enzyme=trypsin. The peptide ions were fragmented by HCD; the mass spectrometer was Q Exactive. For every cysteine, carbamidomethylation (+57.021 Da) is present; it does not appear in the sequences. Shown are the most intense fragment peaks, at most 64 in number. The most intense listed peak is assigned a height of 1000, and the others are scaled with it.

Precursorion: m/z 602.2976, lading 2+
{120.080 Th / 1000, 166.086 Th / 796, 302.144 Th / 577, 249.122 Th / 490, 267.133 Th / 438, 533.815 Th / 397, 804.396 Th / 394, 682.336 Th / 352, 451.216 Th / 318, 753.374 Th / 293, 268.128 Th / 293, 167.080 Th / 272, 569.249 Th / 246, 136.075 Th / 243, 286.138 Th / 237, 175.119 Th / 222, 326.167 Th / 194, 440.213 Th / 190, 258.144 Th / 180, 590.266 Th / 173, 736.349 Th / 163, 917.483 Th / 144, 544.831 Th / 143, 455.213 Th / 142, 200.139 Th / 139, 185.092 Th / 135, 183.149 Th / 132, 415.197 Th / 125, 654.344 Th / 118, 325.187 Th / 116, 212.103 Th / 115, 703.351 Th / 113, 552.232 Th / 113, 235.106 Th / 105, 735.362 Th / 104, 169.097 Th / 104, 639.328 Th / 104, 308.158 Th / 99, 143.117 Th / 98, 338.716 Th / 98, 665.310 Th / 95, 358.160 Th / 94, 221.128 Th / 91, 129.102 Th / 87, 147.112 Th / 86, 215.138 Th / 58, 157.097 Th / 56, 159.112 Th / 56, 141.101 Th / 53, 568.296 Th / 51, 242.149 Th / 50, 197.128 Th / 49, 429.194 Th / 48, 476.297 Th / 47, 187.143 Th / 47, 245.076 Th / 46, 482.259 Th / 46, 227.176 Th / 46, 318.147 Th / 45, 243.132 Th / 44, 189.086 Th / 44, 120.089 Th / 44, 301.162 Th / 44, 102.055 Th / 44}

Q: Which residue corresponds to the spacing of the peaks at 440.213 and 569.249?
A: The gap amounts to 129.036; the matching residue is glutamate (E) at residue mass 129.043.

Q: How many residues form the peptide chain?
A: Number of residues: 11.

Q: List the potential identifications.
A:
* NPLDELAPSTF (confidence 99%)

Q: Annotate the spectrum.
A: imm. F = 120.08; y1 = 166.09; y2-H2O = 249.12; y2 = 267.13; b6 = 682.34; y4 = 451.22; b7 = 753.37; int. PST-H2O = 268.13; int. PS-H2O = 167.08; b5 = 569.25; int. PST = 286.14; int. PLD = 326.17; b4 = 440.21; b7-NH3 = 736.35; int. PLDE = 455.21; int. PS = 185.09; a6 = 654.34; b3 = 325.19; b2 = 212.10; b5-NH3 = 552.23; b7-H2O = 735.36; int. AP = 169.10; int. PLDELA = 639.33; b3-NH3 = 308.16; b6-NH3 = 665.31; int. LDE = 358.16; int. EL-CO = 215.14; int. PS-CO = 157.10; int. AP-CO = 141.10; int. PLDEL = 568.30; int. DELA = 429.19; int. DE = 245.08; int. EL = 243.13; int. ST = 189.09; imm. E = 102.06

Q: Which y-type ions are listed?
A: y1, y2 and y4.